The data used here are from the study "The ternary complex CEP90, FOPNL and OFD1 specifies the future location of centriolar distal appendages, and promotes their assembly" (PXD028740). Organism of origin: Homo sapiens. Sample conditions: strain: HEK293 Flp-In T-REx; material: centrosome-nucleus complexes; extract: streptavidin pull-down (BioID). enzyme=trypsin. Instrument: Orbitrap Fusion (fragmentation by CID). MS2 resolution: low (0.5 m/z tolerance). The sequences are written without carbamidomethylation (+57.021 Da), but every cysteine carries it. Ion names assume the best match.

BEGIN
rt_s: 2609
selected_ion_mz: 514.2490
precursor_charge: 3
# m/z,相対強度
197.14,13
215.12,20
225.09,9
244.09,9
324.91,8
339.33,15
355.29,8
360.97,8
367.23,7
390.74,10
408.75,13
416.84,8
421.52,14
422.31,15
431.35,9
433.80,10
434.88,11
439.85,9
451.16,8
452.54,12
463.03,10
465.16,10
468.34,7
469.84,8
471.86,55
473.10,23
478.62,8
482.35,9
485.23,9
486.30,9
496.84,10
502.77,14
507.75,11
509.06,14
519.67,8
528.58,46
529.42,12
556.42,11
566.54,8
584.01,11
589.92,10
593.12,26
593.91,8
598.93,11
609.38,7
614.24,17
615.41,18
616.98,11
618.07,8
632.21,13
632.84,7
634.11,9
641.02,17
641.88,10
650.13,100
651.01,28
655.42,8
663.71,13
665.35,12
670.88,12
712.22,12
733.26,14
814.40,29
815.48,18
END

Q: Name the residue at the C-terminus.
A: R = arginine.

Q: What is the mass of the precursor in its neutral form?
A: Using (m/z − 1.00728) × 3, the mass is 1539.725 Da.

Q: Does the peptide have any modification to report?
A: Yes, the following: oxidation on M10.

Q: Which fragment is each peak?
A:
215.12 → a2
225.09 → b2-H2O
355.29 → b6-H2O++
471.86 → y7++
485.23 → y3
486.30 → b4
528.58 → y8++ or b9++
614.24 → y4
650.13 → y10++
814.40 → y6
815.48 → y6 isotope

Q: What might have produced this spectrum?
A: ELNELKAEEM(+15.99)YR (prob. 98%)